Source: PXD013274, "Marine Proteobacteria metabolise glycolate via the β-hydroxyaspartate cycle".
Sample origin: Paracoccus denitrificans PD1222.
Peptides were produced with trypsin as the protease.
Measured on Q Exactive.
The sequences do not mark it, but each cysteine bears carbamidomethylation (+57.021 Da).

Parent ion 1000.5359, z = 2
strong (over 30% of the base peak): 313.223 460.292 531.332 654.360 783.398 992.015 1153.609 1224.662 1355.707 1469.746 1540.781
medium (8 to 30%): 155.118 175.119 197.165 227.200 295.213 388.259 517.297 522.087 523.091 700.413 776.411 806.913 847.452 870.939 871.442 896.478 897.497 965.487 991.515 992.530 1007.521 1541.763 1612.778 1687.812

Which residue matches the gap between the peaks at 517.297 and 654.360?
Spacing 137.063 -> histidine (H), residue mass 137.059.

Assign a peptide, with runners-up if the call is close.
KALFANMAGSLIEHEQIK 99%

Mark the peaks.
- 295.21: b3-H2O
- 313.22: b3
- 388.26: y3
- 460.29: b4
- 517.30: y4
- 531.33: b5
- 654.36: y5
- 776.41: b7
- 783.40: y6
- 806.91: b15^2+
- 847.45: b8
- 870.94: b16^2+
- 871.44: b16^2+ isotope
- 896.48: y7
- 991.52: b10
- 992.02: precursor-NH3^2+
- 992.53: y8-NH3
- 1153.61: y10
- 1224.66: y11
- 1355.71: y12
- 1469.75: y13
- 1540.78: y14

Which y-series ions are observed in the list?
y3, y4, y5, y6, y7, y10, y11, y12, y13 and y14.

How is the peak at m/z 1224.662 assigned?
Identity of m/z 1224.662: y11 - the last 11 residues (AGSLIEHEQIK), charge 1+.

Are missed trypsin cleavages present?
1, located after K1.